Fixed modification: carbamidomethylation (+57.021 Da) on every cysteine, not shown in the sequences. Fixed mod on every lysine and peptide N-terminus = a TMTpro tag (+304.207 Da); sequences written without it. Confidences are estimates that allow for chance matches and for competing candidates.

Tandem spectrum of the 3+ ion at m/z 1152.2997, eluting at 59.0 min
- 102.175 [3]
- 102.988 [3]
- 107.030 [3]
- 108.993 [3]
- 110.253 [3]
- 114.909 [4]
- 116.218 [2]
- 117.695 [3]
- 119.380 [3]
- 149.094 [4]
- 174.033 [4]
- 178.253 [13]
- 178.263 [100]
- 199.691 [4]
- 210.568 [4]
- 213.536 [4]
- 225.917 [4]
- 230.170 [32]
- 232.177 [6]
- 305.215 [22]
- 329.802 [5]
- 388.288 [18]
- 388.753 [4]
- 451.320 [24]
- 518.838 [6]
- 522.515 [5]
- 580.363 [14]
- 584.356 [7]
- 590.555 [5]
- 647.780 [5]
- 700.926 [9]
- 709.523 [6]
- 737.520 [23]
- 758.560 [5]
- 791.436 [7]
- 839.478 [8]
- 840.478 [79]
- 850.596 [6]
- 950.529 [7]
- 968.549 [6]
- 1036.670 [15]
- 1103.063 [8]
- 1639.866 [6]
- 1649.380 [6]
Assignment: KLGEMWNNTAADDKQPYEK
Assignment confidence: confident
Formula: C129[13C]28H248N30[15N]8O45S
Theoretical neutral mass: 3453.8709 Da
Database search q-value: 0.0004
Species: Mus musculus
Precursor neutral mass: 3453.877 Da
Order taken from the database: G3-E4, W6-N8, T9-D13, P16-Y17
Ion assignments: 840.478 (y4) | 451.320 (y1) | 737.520 (b1) | 305.215 (cleaved tag) | 1036.670 (b4) | 580.363 (y2) | 700.926 (y6^2) | 950.529 (y5-H2O) | 584.356 (b5^2) | 791.436 (b8^2) | 850.596 (b2) | 709.523 (a1) | 518.838 (b4^2) | 968.549 (y5)

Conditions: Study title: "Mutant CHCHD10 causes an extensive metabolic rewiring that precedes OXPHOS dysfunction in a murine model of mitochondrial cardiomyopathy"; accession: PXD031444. Sample origin: Mus musculus. The sample: material: heart. Proteolytic enzyme: trypsin. The instrument was Orbitrap Fusion Lumos, and the fragmentation method was HCD.